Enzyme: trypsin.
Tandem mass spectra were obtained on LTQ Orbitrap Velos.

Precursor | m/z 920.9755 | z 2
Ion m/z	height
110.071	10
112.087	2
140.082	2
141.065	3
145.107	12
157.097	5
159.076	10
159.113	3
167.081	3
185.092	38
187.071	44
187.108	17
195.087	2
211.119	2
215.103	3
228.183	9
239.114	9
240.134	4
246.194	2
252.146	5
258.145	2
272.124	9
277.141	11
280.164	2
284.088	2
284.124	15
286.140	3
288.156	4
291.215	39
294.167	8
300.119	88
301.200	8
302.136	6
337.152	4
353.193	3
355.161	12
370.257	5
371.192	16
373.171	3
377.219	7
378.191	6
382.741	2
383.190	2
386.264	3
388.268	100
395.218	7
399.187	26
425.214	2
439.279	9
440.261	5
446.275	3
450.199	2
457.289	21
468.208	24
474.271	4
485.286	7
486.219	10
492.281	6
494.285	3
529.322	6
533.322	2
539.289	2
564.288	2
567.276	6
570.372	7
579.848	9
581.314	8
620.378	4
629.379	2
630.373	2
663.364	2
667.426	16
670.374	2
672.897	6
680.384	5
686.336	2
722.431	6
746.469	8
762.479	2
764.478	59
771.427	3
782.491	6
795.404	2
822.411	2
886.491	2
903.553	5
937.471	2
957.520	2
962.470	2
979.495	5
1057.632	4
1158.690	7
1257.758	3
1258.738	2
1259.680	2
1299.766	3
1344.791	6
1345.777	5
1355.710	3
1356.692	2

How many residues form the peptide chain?
The peptide is 15 residues long.

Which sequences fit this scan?
[Acetyl]-AADVSVTHRPPLS[Phospho]PK[iTRAQ4plex]
Confidence: 0.99

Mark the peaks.
110.071 Imm-H, 112.087 Imm-R-NH3, 145.107 cleaved tag, 157.097 a2, 159.076 internal AD-CO, 159.113 internal VS-CO, 167.081 b2-H2O, 185.092 b2, 187.071 internal AD, 187.108 internal VS, 211.119 internal TH-CO, 215.103 internal DV, 239.114 internal TH, 272.124 a3, 284.124 internal DVS-H2O, 286.140 internal ADV, 288.156 internal SVT, 291.215 y1, 294.167 internal HR, 300.119 b3, 302.136 internal DVS, 370.257 y2-H2O, 371.192 a4, 373.171 internal ADVS, 388.268 y2, 395.218 internal THR, 399.187 b4, 425.214 internal SVTH, 457.289 y3-H3PO4, 468.208 b5-H2O, 486.219 b5, 494.285 internal VTHR, 529.322 y8-H3PO4²⁺, 567.276 b6-H2O, 570.372 y4-H3PO4, 579.848 y9-H3PO4²⁺, 629.379 y10-H3PO4²⁺, 667.426 y5-H3PO4, 672.897 y11-H3PO4²⁺, 686.336 b7, 722.431 y12-H3PO4²⁺, 764.478 y6-H3PO4, 771.427 y12²⁺, 962.470 b9-NH3, 979.495 b9, 1057.632 y8-H3PO4, 1158.690 y9-H3PO4, 1257.758 y10-H3PO4, 1344.791 y11-H3PO4, 1345.777 y11-H3PO4 iso1

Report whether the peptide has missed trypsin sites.
Zero.

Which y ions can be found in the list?
y1, y2 and y12.